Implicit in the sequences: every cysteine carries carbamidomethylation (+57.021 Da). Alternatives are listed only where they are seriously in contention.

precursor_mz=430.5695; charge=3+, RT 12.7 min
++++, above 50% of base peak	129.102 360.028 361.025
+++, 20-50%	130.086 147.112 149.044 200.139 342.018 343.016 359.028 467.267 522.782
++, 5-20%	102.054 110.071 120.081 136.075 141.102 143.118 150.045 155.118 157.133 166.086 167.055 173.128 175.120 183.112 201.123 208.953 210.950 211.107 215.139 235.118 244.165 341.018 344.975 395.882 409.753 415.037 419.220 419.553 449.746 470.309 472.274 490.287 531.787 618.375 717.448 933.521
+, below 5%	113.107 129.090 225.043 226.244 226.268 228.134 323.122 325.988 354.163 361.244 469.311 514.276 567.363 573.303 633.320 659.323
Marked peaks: 147.112 is y1 +K | 361.244 is y3 +TI | 490.287 is y4 +E | 618.375 is y5 +K | 717.448 is y6 +V | 409.753 is y7 2+ +T | 933.521 is y8 +N[Deamidated] | 467.267 is y8 2+ | 531.787 is y9 2+ +E | 228.134 is b2 +NL | 129.102 is y1-H2O | 130.086 is y1-NH3 | 472.274 is y4-H2O | 522.782 is y9-H2O 2+ | 211.107 is b2-NH3 | 200.139 is a2 | 102.054 is imm. E
Best match: NLEN[Deamidated]TVKETIK [99%]
Modifications: deamidation on N4
Elemental formula: C55H96N14O21
Monoisotopic mass: 1288.6874 Da
Error: -0.6 ppm
Backbone bonds with an ion: 8 of 10
Stretches of unproven order: N1-L2, T9-I10

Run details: Proteolytic enzyme: trypsin. The mass spectrometer used for acquisition was Orbitrap Exploris 480.